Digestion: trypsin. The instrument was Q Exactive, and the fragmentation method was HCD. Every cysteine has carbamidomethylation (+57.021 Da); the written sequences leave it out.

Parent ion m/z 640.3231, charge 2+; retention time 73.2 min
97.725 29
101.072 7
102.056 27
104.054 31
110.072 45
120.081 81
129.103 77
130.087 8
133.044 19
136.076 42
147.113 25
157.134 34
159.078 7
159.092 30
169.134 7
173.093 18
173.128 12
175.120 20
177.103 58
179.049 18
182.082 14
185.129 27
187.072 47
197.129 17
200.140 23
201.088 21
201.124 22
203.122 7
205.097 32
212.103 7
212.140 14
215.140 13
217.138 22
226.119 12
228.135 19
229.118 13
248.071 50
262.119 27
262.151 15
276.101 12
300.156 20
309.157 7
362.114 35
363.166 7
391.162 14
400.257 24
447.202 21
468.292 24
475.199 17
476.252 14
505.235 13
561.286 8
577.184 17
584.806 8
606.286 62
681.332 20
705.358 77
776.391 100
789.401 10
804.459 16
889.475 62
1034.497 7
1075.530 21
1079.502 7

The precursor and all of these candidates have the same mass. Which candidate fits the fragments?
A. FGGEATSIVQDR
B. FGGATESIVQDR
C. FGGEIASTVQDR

C, sequence FGGEIASTVQDR.

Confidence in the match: confident, 99%
Assigned peaks: 776.39 is y7 | 120.08 is Imm-F | 705.36 is y6 | 889.48 is y8 | 177.10 is a2 | 205.10 is b2 | 102.06 is Imm-E | 262.12 is b3 | 1075.53 is y10 | 300.16 is internal-GEI | 175.12 is y1 | 391.16 is b4 | 101.07 is Imm-Q | 363.17 is a4